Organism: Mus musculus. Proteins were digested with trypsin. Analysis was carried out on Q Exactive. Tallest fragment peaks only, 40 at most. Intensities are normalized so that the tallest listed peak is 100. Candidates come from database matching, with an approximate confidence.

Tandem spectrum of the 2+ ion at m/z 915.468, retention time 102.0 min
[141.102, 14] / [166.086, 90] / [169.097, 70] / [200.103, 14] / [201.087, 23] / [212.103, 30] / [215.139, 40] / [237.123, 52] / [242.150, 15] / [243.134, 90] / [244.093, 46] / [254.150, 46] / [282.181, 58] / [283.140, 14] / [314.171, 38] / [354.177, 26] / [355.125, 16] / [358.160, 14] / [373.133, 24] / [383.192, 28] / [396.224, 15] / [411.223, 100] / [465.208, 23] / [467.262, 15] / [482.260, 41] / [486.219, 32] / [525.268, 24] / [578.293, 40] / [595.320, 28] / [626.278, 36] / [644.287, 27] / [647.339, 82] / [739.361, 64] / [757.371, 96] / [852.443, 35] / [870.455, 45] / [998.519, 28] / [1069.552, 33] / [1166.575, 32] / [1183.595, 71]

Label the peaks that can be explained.
- y1+, 166.086
- y2+, 237.123
- y6+, 647.339
- b6+, 644.287
- b7+, 757.371
- b8+, 870.455
- b9+, 998.519
- b10+, 1069.552
- b11+, 1183.595
- b3-H2O+, 254.150
- b4-H2O+, 383.192
- b6-H2O+, 626.278
- b7-H2O+, 739.361
- b8-H2O+, 852.443
- b11-NH3+, 1166.575
- PA-CO internal, 141.102
- PA internal, 169.097
- QA internal, 200.103
- EA internal, 201.087
- NP internal, 212.103
- TL internal, 215.139
- QI internal, 242.150
- LE internal, 243.134
- DQ internal, 244.093
- PAL internal, 282.181
- ANP internal, 283.140
- ALE internal, 314.171
- ANPA internal, 354.177
- EDQ-H2O internal, 355.125
- LED internal, 358.160
- EDQ internal, 373.133
- NPAL internal, 396.224
- PALE internal, 411.223
- PALEA internal, 482.260
- LEDQ internal, 486.219

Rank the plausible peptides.
GTLEDQIIQANPALEAF
Probability: 99%
Next best: -

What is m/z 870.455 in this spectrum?
m/z: 870.455 | Ion: b8+ | Description: the first 8 residues (GTLEDQII), charge 1+

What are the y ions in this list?
y1, y2 and y6.

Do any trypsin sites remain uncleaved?
None present.

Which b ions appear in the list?
b6, b7, b8, b9, b10 and b11.